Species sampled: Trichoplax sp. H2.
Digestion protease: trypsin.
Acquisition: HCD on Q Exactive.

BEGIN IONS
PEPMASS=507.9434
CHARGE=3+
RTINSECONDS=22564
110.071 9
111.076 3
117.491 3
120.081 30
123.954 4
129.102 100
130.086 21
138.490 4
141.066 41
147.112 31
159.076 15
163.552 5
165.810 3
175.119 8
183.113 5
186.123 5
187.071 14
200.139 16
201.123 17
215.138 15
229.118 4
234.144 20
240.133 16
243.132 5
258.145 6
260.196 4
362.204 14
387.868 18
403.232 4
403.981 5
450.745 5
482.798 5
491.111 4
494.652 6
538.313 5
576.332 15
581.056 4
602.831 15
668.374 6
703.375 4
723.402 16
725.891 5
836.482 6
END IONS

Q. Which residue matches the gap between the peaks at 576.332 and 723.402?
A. Gap of 147.070 observed, consistent with residue mass 147.068 for phenylalanine (F).

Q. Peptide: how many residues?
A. Length: 13 residues.

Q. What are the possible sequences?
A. ADLEEKLFTIQSK (0.99)

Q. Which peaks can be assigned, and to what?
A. 147.112 -> y1 +K; 234.144 -> y2 +S; 362.204 -> y3 +Q; 576.332 -> y5 +TI; 723.402 -> y6 +F; 836.482 -> y7 +L; 482.798 -> y8^2+ +K; 668.374 -> y11^2+ +LEE; 725.891 -> y12^2+ +D; 187.071 -> b2 +AD; 129.102 -> y1-18; 130.086 -> y1-17; 538.313 -> y9-18^2+; 602.831 -> y10-18^2+; 159.076 -> a2; 201.123 -> internal-DL-28; 215.138 -> internal-TI; 229.118 -> internal-DL; 240.133 -> internal-EK-18; 243.132 -> internal-LE; 258.145 -> internal-EK; 120.081 -> F immonium

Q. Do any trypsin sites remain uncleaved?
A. 1 found, after K6.

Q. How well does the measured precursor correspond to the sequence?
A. Theoretical m/z = 507.9435, thus error = -0.2 ppm.